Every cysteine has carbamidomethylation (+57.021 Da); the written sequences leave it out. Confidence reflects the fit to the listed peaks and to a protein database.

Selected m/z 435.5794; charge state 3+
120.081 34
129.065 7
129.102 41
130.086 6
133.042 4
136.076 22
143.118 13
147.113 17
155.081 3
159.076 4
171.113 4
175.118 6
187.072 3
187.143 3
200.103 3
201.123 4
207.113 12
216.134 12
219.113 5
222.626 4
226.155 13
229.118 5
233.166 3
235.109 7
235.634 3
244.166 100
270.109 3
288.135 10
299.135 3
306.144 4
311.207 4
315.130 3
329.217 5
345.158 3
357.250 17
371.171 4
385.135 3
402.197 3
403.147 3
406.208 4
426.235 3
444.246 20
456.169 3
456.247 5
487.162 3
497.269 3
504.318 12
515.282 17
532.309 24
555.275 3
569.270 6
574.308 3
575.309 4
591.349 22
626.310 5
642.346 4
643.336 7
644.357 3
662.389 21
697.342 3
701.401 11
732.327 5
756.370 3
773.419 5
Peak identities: 120.081 = imm(F); 129.102 = y(1)-H2O; 130.086 = y(1)-NH3; 147.113 = y(1); 159.076 = int. AS; 187.072 = int. DA; 200.103 = int. AQ; 201.123 = int. LD-CO; 207.113 = int. SF-CO; 216.134 = b(2); 222.626 = b(4)^2+; 226.155 = y(2)-H2O; 229.118 = int. LD; 235.109 = int. SF; 244.166 = y(2); 288.135 = int. ASF-H2O; 306.144 = int. ASF; 311.207 = b(3)-H2O; 315.130 = int. DAQ; 329.217 = b(3); 357.250 = y(3); 426.235 = b(4)-H2O; 444.246 = b(4); 497.269 = b(5)-H2O; 504.318 = y(4); 515.282 = b(5); 591.349 = y(5); 626.310 = b(6)-NH3; 643.336 = b(6); 662.389 = y(6); 773.419 = y(7)-NH3
Assignment: SKLDAQASFLPK
Reliability: very high, 99%
Other contenders: none in contention
Molecular formula: C59H97N15O18; Calculated mass: 1303.7136 Da; Matched intensity: 71%; Cleavages seen: 10 of 11; Taxon: Homo sapiens; Precursor neutral mass: 1303.716 Da; Termini: one end was not made by the enzyme

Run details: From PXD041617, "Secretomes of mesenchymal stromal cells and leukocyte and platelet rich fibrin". Taxon: Homo sapiens. Sample details: material: L-PRF conditioned medium; extract: conditioned medium, 3 kDa ultrafiltration. Proteolytic enzyme: trypsin. Data were collected with HCD fragmentation on LTQ Orbitrap Elite.